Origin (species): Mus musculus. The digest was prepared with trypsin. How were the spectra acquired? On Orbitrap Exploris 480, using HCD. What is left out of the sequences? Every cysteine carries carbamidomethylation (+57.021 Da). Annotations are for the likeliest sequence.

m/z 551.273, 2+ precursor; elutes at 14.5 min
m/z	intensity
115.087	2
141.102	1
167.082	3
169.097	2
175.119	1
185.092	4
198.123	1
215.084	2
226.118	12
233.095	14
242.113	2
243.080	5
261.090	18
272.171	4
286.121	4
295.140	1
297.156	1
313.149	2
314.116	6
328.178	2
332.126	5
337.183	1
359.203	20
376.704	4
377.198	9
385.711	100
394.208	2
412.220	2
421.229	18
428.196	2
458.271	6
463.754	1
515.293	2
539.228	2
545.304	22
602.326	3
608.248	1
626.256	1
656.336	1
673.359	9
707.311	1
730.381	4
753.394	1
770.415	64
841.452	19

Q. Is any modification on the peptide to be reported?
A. The answer is no.

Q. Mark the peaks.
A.
| m/z | ion |
|---|---|
| 175.12 | y1 |
| 272.17 | y2 |
| 359.20 | y3 |
| 458.27 | y4 |
| 545.30 | y5 |
| 673.36 | y6 |
| 337.18 | y6^2 |
| 770.42 | y7 |
| 385.71 | y7^2 |
| 841.45 | y8 |
| 421.23 | y8^2 |
| 261.09 | b2 |
| 332.13 | b3 |
| 656.34 | y6-17 |
| 328.18 | y6-18^2 |
| 753.39 | y7-17 |
| 376.70 | y7-18^2 |
| 377.20 | y7-17^2 |
| 412.22 | y8-18^2 |
| 243.08 | b2-18 |
| 314.12 | b3-18 |
| 539.23 | b5-18 |
| 626.26 | b6-18 |
| 233.10 | a2 |
| 141.10 | int AP-28 |
| 167.08 | int SP-18 |
| 169.10 | int AP |
| 185.09 | int SP |
| 198.12 | int PQ-28 |
| 226.12 | int PQ |
| 295.14 | int PQS-18 |
| 297.16 | int APQ |
| 313.15 | int PQS |
| 428.20 | int MAPQ |

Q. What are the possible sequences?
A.
1. EMAPQSVSPR, probability 0.99

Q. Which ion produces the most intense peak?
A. At m/z 385.711 the ion is y7^2, which denotes the last 7 residues (PQSVSPR), charge 2+.

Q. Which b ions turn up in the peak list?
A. b2 and b3.

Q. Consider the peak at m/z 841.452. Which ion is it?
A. Ion: y8. m/z: 841.452. Corresponds to the last 8 residues (APQSVSPR), charge 1+.

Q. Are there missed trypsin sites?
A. No site was missed.